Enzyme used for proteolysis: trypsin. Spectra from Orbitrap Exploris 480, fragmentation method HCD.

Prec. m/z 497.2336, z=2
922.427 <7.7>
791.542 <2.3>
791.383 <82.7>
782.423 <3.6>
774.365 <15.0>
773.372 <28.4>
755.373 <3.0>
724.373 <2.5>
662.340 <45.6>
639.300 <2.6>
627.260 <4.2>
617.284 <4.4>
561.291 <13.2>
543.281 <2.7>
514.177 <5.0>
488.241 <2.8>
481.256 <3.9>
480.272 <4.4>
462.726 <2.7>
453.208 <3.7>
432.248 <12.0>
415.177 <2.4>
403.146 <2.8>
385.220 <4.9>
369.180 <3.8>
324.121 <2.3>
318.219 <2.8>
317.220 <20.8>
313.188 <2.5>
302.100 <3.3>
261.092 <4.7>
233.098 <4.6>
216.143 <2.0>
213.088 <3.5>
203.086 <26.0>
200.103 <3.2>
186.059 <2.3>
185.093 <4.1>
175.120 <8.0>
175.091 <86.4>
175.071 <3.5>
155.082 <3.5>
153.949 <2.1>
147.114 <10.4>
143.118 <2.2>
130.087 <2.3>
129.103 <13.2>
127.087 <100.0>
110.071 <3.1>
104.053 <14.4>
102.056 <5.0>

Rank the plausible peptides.
AMETEDGLK
Chance of being right: 99%

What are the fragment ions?
immonium E at 102.056; immonium M at 104.053; y1-H2O at 129.103; y1-NH3 at 130.087; y1 at 147.114; a2 at 175.091; b2 at 203.086; int. ME-CO at 233.098; int. ME at 261.092; int. EDG at 302.100; y3 at 317.220; int. TEDG at 403.146; y4 at 432.248; y5-H2O at 543.281; y5 at 561.291; y6 at 662.340; y7-H2O at 773.372; y7 at 791.383; y8 at 922.427

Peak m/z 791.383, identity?
m/z 791.383 is y7: the last 7 residues (ETEDGLK), charge 1+.